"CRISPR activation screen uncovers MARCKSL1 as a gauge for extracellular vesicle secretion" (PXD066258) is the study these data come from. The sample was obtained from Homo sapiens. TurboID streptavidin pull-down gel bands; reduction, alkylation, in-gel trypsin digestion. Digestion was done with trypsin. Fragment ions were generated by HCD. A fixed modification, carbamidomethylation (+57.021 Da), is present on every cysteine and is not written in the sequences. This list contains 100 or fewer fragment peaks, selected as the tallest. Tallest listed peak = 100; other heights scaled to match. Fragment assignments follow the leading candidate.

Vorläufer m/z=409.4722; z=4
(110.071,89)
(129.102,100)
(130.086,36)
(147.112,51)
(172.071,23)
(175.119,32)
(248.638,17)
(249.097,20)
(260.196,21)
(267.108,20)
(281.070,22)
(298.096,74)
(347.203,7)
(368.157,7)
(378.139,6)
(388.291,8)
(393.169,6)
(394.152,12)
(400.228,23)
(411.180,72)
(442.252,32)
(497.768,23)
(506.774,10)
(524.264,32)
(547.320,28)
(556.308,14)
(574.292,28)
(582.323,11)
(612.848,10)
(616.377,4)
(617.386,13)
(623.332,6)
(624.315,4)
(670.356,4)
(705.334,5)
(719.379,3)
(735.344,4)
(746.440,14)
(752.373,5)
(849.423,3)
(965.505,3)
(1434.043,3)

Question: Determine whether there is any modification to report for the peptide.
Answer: No, there is none to report.

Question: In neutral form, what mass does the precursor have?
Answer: (m/z − 1.00728) × 4 = 1633.860 Da.

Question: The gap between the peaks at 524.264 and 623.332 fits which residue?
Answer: The step is 99.068; valine (V) has residue mass 99.068 and matches it.

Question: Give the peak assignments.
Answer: {"Imm-H": 110.071, "y1-H2O": 129.102, "y1-NH3": 130.086, "y1": 147.112, "internal-EH-H2O": 249.097, "y2": 260.196, "internal-EH": 267.108, "b2": 298.096, "internal-HET": 368.157, "y3": 388.291, "b3-H2O": 393.169, "b3": 411.180, "y7++": 442.252, "y8-H2O++": 497.768, "y8++": 506.774, "b4": 524.264, "y9++": 556.308, "y10++": 612.848, "b5": 623.332, "y6": 746.440, "b6": 752.373}

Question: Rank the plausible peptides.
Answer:
- CHLLVEHETQKLK: confident

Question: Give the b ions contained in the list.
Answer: b2, b3, b4, b5 and b6.

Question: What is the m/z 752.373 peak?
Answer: mz=752.373; ion=b6; description=the first 6 residues (CHLLVE), charge 1+

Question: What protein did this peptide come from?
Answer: Serine/threonine-protein kinase 10 (STK10, O94804), residues 888 to 900; the same sequence is also encoded elsewhere (other genes: 1).

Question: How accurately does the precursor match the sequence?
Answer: Calc. m/z 409.4725, error -0.8 ppm.